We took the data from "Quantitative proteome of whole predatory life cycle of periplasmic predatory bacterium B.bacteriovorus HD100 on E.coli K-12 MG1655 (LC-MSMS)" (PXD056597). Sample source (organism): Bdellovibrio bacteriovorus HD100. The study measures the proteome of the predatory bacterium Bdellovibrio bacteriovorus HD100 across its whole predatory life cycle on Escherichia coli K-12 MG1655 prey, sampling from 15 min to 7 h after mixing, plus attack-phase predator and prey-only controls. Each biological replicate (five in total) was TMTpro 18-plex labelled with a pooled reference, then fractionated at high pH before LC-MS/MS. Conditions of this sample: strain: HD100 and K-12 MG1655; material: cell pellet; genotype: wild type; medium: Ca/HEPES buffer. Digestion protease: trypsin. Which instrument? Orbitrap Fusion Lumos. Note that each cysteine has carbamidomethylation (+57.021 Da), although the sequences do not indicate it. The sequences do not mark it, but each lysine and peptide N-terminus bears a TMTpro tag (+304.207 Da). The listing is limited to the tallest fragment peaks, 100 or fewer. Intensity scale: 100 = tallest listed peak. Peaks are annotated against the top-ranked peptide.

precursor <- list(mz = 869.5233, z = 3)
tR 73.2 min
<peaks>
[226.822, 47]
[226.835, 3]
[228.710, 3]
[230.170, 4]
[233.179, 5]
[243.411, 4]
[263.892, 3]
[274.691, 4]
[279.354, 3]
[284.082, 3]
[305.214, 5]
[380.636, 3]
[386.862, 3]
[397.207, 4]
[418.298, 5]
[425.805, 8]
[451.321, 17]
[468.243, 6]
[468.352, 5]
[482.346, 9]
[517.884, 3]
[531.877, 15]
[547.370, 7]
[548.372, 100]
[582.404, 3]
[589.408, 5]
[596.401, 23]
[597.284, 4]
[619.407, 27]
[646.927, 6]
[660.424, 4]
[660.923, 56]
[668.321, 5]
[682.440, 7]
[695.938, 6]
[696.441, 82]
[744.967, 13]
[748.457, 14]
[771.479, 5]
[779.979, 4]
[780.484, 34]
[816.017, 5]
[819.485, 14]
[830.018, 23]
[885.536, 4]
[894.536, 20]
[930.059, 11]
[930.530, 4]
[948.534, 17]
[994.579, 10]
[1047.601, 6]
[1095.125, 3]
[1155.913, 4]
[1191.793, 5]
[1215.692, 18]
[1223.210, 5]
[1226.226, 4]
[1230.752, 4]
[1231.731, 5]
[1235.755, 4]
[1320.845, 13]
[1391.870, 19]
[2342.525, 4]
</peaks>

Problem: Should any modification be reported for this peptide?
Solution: Nope.

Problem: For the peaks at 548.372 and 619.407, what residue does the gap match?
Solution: Difference 71.035, in line with alanine (A) (residue mass 71.037).

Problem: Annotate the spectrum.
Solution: 274.691 is y2++ | 305.214 is intact tag | 397.207 is internal PAVE | 418.298 is b1 | 425.805 is b2++ | 451.321 is y1 | 468.243 is internal PAVEA | 482.346 is b3++ | 531.877 is b4++ | 548.372 is y2 | 596.401 is b5++ | 597.284 is internal PAVEAE | 619.407 is y3 | 660.923 is b6++ | 696.441 is b7++ | 744.967 is b8++ | 748.457 is y4 | 771.479 is b9-H2O++ | 780.484 is b9++ | 819.485 is y5 | 830.018 is b10++ | 885.536 is b11-H2O++ | 894.536 is b11++ | 930.059 is b12++ | 930.530 is y6-H2O | 948.534 is y6 | 994.579 is b13++ | 1047.601 is y7 | 1095.125 is y15++ | 1191.793 is b5 | 1215.692 is y9 | 1320.845 is b6 | 1391.870 is b7

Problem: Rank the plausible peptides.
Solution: LKLVEEAPAVEAEAPK (0.99)

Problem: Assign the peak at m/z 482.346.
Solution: Ion: b3++. m/z: 482.346. Corresponds to the first 3 residues (LKL), charge 2+.